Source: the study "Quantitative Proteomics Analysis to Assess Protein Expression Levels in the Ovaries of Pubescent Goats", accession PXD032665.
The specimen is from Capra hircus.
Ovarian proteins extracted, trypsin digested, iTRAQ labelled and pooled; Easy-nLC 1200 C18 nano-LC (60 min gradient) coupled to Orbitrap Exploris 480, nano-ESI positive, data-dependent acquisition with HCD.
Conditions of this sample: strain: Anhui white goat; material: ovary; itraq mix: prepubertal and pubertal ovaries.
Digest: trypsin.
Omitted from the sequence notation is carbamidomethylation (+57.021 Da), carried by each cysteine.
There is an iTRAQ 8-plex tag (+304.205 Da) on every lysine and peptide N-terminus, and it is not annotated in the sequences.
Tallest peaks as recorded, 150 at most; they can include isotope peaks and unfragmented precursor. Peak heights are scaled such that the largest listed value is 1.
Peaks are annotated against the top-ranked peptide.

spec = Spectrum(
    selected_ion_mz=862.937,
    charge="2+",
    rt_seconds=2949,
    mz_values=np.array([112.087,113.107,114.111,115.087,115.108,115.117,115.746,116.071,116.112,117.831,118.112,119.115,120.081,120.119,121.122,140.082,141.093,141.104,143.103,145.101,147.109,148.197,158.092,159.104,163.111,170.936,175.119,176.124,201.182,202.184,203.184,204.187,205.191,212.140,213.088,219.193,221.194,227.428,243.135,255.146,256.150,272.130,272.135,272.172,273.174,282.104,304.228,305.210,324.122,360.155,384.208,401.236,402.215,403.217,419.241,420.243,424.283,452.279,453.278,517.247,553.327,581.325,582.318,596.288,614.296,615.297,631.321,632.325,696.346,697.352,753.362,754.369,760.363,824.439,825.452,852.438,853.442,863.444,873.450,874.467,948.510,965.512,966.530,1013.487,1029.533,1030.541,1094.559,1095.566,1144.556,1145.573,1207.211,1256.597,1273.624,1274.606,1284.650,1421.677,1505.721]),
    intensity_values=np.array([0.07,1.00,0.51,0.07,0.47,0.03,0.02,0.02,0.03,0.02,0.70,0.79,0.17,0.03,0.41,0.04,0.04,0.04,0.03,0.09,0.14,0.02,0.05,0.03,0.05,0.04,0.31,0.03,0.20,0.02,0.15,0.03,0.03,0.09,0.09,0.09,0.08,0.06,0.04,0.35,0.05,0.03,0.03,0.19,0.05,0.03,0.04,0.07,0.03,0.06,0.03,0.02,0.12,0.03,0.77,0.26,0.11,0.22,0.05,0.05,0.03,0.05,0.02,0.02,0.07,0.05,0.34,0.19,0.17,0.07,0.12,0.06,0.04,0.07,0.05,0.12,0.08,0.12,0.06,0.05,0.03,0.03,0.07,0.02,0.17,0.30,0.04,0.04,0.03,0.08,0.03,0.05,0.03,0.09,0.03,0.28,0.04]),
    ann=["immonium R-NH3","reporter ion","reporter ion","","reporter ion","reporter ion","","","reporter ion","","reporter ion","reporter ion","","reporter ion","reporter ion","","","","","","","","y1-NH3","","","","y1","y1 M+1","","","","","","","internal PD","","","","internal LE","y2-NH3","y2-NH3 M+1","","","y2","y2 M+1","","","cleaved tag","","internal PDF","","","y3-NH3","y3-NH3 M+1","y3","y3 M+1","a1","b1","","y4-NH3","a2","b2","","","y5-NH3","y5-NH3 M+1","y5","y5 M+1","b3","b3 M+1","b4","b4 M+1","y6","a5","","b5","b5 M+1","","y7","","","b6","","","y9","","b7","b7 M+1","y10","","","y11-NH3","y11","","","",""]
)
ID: FEDGVLEPDFPR
Reliability: confident, 99%
Share of listed intensity explained: 74%
Backbone bonds with an ion: 10 of 11
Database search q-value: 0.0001
Measured neutral mass: 1723.859 Da